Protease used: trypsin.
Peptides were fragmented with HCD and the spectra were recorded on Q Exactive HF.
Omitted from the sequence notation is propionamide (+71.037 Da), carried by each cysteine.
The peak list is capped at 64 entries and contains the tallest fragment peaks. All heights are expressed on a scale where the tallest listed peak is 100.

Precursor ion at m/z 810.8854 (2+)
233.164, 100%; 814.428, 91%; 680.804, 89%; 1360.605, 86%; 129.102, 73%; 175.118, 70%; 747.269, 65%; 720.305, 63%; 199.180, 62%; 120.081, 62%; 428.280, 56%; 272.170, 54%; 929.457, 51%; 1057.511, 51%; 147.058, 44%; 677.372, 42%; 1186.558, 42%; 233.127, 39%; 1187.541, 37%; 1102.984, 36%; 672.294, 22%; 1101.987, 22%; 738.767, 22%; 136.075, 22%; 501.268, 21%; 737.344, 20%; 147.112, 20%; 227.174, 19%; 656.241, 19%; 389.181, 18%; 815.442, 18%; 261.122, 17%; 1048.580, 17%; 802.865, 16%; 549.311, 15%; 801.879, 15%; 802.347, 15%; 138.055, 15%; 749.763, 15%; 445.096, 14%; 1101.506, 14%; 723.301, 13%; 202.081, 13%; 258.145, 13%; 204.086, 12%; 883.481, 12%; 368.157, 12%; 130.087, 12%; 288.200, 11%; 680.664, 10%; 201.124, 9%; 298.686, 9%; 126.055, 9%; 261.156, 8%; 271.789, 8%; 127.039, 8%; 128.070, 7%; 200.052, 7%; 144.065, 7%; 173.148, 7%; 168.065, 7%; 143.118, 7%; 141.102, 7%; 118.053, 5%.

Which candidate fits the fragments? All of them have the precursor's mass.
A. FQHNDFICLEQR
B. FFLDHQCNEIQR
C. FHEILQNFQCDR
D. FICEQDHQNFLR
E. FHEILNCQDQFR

D, that is, FICEQDHQNFLR. Matched b and y ions per candidate: 2 for A, 2 for B, 2 for C, 12 for D and 2 for E.

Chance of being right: 99%
Fragment matches:
120.08,immonium F
175.12,y1
233.16,a2
261.16,b2
288.20,y2
549.31,y4
672.29,y10-NH3^2
677.37,y5
680.80,y10^2
737.34,y11^2
801.88,precursor-H2O^2
814.43,y6
929.46,y7
1057.51,y8
1186.56,y9
1360.61,y10